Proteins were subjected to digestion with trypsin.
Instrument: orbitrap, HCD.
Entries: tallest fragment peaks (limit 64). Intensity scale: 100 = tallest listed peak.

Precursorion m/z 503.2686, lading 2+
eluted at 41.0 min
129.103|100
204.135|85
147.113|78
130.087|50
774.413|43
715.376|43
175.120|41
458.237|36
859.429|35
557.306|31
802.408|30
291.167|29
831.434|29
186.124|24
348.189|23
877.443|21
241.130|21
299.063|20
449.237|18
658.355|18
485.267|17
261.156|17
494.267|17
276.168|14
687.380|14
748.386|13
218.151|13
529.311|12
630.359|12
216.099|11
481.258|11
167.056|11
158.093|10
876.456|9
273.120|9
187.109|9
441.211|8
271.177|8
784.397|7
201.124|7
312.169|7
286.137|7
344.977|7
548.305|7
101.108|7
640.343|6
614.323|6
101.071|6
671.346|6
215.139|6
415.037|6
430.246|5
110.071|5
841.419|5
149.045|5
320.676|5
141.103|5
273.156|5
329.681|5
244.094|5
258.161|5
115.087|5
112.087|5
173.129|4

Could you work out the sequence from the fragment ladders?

The neutral mass calculated from the precursor m/z 503.2686 and charge 2+ is 1004.523 Da.

Beginning at water plus a proton (19.018), read the y ions from the C-terminus:
y1 147.113: +128.095 = K
y2 204.135: +57.022 = G
y3 291.167: +87.032 = S
y4 348.189: +57.022 = G
y5 449.237: +101.048 = T
y6 548.305: +99.068 = V
y8 748.386: +200.081 = a gap that fits A + E, or C + P (order open)
The whole peptide (MH+) lies 257.14 above the last y ion, matching a gap that fits E + K, or R + T (order open)

Starting from a proton (1.007), the b series reads from the N-terminus:
b? 458.237: +457.230 = residues not identified by this step
b? 557.306: +99.069 = V
b? 658.355: +101.049 = T
b? 715.376: +57.021 = G
b? 802.408: +87.032 = S
b? 859.429: +57.021 = G
Last b ion to MH+ minus water: 128.09 = K

Putting the steps together: [257.14][200.081]VTGSGK. This is not a full sequence.

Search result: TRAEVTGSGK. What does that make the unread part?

257.14: TR, 257.149 by calculation
200.081: AE, 200.080 by calculation
Total: 1004.525 Da calculated, 1004.523 Da from the precursor.

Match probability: 0.99
Ions assigned:
imm K	101.108
imm R-NH3	112.087
y1-H2O	129.103
y1-NH3	130.087
y1	147.113
internal-VT-CO	173.129
y2-H2O	186.124
y2-NH3	187.109
internal-VT	201.124
y2	204.135
b2-NH3	241.130
y3-H2O	273.156
y3	291.167
b3-NH3	312.169
b6-H2O²⁺	320.676
b6²⁺	329.681
y4	348.189
a4	430.246
b4-NH3	441.211
y5	449.237
b4	458.237
precursor-H2O²⁺	494.267
a5	529.311
y6	548.305
b5	557.306
a6	630.359
b6-H2O	640.343
b6	658.355
a7	687.380
b7	715.376
y8	748.386
a8	774.413
b8-H2O	784.397
b8	802.408
a9	831.434
b9-H2O	841.419
b9	859.429